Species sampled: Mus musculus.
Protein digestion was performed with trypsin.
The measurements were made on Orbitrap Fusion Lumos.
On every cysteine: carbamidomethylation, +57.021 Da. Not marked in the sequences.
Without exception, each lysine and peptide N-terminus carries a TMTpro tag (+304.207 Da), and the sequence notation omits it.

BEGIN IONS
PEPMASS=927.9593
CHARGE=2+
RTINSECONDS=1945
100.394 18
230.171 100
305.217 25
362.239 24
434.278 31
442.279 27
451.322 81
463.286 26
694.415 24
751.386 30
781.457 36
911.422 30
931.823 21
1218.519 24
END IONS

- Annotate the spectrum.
  - 451.322: y1 +K
- 694.415: y3 +GW
- 781.457: y4 +S
- 362.239: b1 +G
- 463.286: b2 +T
- 751.386: b4 +CQ
- 1218.519: b8
- 305.217: cleaved tag

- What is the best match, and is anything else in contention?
  GTCQCYSGWK
ID confidence: 0.90

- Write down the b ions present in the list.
  b1, b2, b4 and b8.

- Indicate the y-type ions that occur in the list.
  y1, y3 and y4.

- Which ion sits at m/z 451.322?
  Identity of m/z 451.322: y1 - the last residue (K), charge 1+.

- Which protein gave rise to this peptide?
  Teneurin-2 (Tenm2, Q9WTS5), residues 620 to 629.